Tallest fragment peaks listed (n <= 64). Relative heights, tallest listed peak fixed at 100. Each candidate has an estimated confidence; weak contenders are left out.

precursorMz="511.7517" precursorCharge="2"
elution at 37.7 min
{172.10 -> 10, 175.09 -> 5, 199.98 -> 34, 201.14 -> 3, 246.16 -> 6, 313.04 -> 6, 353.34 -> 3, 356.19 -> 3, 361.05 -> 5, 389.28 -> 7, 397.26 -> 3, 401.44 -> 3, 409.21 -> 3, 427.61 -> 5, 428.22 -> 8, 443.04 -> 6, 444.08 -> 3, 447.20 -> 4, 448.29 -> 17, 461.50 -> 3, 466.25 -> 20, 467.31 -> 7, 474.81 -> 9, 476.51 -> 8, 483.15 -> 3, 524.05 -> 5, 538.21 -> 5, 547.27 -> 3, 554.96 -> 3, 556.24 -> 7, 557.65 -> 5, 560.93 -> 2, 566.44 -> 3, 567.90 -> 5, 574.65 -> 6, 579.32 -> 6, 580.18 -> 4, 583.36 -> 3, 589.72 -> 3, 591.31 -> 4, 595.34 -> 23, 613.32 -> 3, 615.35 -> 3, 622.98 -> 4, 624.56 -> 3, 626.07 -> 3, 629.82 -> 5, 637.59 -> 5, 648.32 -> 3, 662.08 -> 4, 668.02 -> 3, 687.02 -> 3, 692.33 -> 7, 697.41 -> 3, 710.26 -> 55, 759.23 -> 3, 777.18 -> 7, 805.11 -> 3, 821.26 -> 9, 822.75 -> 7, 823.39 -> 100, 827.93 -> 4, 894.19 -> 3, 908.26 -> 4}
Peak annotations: 823.39 (y7), 710.26 (y6), 199.98 (b2), 595.34 (y5), 448.29 (y4), 172.10 (a2), 428.22 (b4), 777.18 (b7), 692.33 (y6-H2O), 313.04 (b3), 246.16 (y2), 361.05 (y3), 175.09 (y1), 759.23 (b7-H2O)
Putative IDs:
1) [Carbamidomethyl]-AALDFSDAR - 0.65

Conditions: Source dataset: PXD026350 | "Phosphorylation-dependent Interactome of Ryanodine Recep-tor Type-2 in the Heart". The sample was prepared from Mus musculus. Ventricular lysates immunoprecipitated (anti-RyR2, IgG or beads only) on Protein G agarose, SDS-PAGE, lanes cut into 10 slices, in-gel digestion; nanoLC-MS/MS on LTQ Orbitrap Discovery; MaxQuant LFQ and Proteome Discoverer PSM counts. Experimental condition: material: heart ventricle lysate. Proteolysis: trypsin. Instrument used: LTQ Orbitrap Discovery. Fragmentation used: CID. Fragment tolerance: 0.5 m/z.